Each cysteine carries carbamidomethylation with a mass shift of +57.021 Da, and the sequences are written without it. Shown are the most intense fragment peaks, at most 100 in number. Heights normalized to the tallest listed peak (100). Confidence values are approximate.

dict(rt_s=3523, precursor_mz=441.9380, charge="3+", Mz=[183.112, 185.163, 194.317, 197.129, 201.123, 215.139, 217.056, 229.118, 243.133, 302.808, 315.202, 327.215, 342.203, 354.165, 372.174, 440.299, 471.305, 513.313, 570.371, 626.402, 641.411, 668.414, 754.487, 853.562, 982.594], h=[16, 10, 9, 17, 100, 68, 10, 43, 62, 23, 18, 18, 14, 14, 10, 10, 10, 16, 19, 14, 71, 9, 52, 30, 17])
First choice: VEIEVIAVRPAK (near certain)
Modifications: none; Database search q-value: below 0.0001; Source protein: Endoribonuclease (PMI2833, B4EZ73); Protein positions: 154-165; Protein's organism: Proteus mirabilis; Precursor neutral mass: 1322.792 Da; Stretches of unproven order: V1-E2, P10-K12
Fragment assignments:
  201.12 a2
  215.14 int EI-CO
  229.12 b2
  243.13 int EI
  315.20 y3
  327.22 int AVR
  342.20 b3
  354.17 int EIE-H2O
  372.17 int EIE
  440.30 int IAVR
  471.31 y4
  570.37 y5
  641.41 y6
  754.49 y7
  853.56 y8
  982.59 y9

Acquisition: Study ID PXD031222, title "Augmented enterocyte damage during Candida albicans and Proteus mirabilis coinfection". Species listed for the study: Candida albicans and Proteus mirabilis HI4320. Recorded for this sample: strain: HI4320; medium: KBM cell culture medium; treatment: none (unconditioned medium); time: 5 h. Protease: trypsin. Spectrometer: Q Exactive HF.